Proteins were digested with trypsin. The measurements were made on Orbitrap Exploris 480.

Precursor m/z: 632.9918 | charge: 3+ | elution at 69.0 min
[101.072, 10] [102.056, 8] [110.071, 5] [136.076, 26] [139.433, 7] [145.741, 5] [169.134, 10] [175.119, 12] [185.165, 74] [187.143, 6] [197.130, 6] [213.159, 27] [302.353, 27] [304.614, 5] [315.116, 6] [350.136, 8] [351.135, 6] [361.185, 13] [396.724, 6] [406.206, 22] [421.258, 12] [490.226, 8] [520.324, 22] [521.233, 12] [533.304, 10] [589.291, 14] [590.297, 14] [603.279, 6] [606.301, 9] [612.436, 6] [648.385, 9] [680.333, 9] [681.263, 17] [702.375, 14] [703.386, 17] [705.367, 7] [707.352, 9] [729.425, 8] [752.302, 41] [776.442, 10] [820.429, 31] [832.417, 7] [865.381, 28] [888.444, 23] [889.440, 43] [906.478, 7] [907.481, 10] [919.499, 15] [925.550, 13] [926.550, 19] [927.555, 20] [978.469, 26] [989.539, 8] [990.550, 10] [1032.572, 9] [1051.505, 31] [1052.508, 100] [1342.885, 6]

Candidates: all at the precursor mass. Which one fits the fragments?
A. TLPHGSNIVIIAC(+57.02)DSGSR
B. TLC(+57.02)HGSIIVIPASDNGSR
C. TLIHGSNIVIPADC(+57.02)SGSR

TLPHGSNIVIIAC(+57.02)DSGSR, choice A.

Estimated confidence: almost certain
Peak annotations:
m/z 110.071: immonium H
m/z 175.119: y(1)
m/z 187.143: a(2)
m/z 197.130: b(2)-18
m/z 406.206: y(4)
m/z 521.233: y(5)
m/z 606.301: int(PHGSNI)
m/z 681.263: y(6)
m/z 707.352: b(7)
m/z 752.302: y(7)
m/z 820.429: b(8)
m/z 865.381: y(8)
m/z 919.499: b(9)
m/z 978.469: y(9)
Another precursor seems to contribute: VIYGELVEGER (2+, m/z 632.33): b(2) 213.159, y(3) 361.185, y(4) 490.226, y(6) 702.375, y(8) 888.444, y(9) 1051.505